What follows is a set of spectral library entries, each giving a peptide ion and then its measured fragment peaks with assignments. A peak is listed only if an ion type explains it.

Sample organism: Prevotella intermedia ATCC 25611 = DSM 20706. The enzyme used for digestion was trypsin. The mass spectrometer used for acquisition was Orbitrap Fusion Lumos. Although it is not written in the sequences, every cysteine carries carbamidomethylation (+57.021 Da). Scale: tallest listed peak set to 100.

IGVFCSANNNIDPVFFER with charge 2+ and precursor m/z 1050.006
<pre>
  mz:120.080 int:14 = immonium F
  mz:171.112 int:7 = b2+
  mz:175.118 int:16 = y1+
  mz:270.181 int:14 = b3+
  mz:304.162 int:9 = y2+
  mz:451.230 int:15 = y3+
  mz:598.297 int:12 = y4+
  mz:794.419 int:100 = y6+
  mz:909.446 int:16 = y7+
  mz:1022.530 int:7 = y8+
  mz:1136.572 int:8 = y9+
  mz:1250.619 int:9 = y10+
  mz:1364.666 int:10 = y11+
  mz:1435.695 int:8 = y12+
  mz:1522.726 int:13 = y13+
  mz:1682.760 int:8 = y14+
</pre>
Posterior probability: 99%

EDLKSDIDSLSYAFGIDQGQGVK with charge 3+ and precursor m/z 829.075
<pre>
  mz:120.080 int:39 = immonium F
  mz:129.102 int:37 = y1-H2O+
  mz:130.086 int:10 = y1-NH3+
  mz:136.075 int:100 = immonium Y
  mz:147.112 int:18 = y1+
  mz:201.123 int:8 = internal SL
  mz:223.107 int:9 = internal SY-CO
  mz:235.107 int:8 = internal YA
  mz:251.102 int:9 = internal SY
  mz:303.202 int:18 = y3+
  mz:450.202 int:9 = b8-NH3++
  mz:488.282 int:28 = y5+
  mz:593.284 int:10 = b11-H2O++
  mz:599.315 int:16 = y6-NH3+
  mz:602.291 int:8 = b11++
  mz:616.341 int:27 = y6+
  mz:731.368 int:55 = y7+
  mz:801.397 int:12 = b7+
  mz:844.451 int:25 = y8+
  mz:898.413 int:10 = b8-H2O+
  mz:901.472 int:95 = y9+
  mz:916.426 int:16 = b8+
  mz:985.446 int:21 = b9-H2O+
  mz:1003.458 int:24 = b9+
  mz:1031.515 int:8 = y10-NH3+
  mz:1048.541 int:69 = y10+
  mz:1116.541 int:9 = b10+
  mz:1119.577 int:32 = y11+
  mz:1185.560 int:38 = b11-H2O+
  mz:1203.573 int:13 = b11+
  mz:1369.671 int:8 = y13+
</pre>
Posterior probability: 99%